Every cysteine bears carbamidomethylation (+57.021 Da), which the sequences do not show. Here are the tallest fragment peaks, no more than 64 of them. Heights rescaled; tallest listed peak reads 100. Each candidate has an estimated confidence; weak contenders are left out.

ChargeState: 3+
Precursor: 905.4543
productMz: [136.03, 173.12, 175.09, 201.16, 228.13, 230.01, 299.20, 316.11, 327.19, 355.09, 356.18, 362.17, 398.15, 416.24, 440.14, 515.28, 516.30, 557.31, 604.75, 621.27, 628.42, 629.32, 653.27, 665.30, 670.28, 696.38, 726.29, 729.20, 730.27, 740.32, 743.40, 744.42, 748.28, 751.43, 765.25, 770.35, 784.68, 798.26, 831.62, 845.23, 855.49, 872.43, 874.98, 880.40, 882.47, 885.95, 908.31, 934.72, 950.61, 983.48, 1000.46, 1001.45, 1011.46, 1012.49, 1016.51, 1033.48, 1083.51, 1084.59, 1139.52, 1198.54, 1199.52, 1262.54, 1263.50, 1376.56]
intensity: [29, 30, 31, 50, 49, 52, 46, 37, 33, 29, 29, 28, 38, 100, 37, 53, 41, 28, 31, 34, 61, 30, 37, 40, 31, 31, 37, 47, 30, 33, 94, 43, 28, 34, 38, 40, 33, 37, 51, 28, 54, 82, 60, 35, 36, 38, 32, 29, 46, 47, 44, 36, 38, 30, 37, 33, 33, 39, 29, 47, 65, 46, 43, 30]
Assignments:
- a(2), 173.12
- y(1), 175.09
- b(2), 201.16
- b(3), 316.11
- y(3), 416.24
- y(4), 515.28
- y(5), 628.42
- y(5) isotope, 629.32
- b(6) or b(12)^2+, 670.28
- y(6), 743.40
- y(6) isotope, 744.42
- b(14)^2+, 784.68
- y(7), 872.43
- b(8), 882.47
- y(8), 1000.46
- b(9), 1011.46
- b(9) isotope, 1012.49
- b(10), 1139.52
- y(10), 1262.54
- y(10) isotope, 1263.50
ID: AEDPEKVLEQSIIDM[Oxidation]QEDLVQLR, 99%
PTMs: oxidation on M15 | Calculated monoisotopic mass: 2713.3480 Da | Share of listed intensity explained: 36% | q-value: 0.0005 | Source protein: Phage shock protein A, PspA (Tery_4082, Q10XD3) | Residues: 22-44 | Observed mass: 2713.341 Da

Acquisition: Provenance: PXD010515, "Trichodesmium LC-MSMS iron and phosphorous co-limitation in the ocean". This sample is of Trichodesmium erythraeum IMS101 origin. Sample details: strain: IMS101. enzyme=trypsin. Analysis was carried out on Orbitrap Fusion. Low-resolution MS/MS; allow 0.5 m/z on fragment masses.